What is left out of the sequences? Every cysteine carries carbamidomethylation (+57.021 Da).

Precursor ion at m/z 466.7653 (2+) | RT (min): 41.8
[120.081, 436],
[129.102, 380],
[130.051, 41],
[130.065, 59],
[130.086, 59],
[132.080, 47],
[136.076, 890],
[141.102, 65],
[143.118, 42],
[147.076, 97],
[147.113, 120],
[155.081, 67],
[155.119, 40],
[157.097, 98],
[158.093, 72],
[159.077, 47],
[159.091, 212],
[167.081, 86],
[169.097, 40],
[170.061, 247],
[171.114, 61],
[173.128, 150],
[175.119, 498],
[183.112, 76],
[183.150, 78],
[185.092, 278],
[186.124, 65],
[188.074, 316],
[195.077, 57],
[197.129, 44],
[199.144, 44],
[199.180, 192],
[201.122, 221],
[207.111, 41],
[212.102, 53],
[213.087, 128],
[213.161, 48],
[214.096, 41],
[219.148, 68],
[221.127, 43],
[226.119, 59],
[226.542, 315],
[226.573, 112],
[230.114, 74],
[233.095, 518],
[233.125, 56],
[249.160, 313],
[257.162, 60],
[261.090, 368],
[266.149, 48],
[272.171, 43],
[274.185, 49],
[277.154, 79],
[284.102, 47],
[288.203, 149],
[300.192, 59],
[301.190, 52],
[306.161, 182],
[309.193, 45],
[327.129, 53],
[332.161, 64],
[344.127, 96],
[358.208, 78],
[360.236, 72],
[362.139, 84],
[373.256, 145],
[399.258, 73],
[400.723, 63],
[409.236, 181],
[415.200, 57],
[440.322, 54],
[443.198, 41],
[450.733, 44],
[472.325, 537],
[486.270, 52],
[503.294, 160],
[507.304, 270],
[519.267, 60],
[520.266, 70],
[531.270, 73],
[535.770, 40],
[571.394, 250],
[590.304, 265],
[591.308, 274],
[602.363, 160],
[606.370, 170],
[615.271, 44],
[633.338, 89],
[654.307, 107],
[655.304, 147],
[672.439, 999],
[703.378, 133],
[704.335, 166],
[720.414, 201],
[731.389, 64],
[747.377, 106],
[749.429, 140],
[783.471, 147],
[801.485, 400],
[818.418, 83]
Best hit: METVVVVR
Certainty: confident, 99%
Calculated mass: 931.5161 Da | Explained intensity: 30% | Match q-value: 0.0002 | Species: Fervidobacterium pennivorans | Residues the ladder does not order: none
Fragment annotation: y1-NH3 = 158.093; y1 = 175.119; a2 = 233.095; y2-NH3 = 257.162; b2 = 261.090; y2 = 274.185; TVV internal = 300.192; b3-H2O = 344.127; b3 = 362.139; y3 = 373.256; TVVV internal = 399.258; b4-H2O = 443.198; y4 = 472.325; y5 = 571.394; y6 = 672.439; y7-H2O = 783.471; y7 = 801.485
Likely also present: SPFVASGIR, charge 2, m/z 467.26; its peaks: b2 = 185.092; y2 = 288.203; b3 = 332.161; y5 = 503.294; y6 = 602.363; y7 = 749.429

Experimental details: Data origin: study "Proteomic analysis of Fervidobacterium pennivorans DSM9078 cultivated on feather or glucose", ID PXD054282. organism=Fervidobacterium pennivorans DSM 9078. The peptides come from proteins digested with trypsin. Instrument of acquisition: Orbitrap Exploris 480.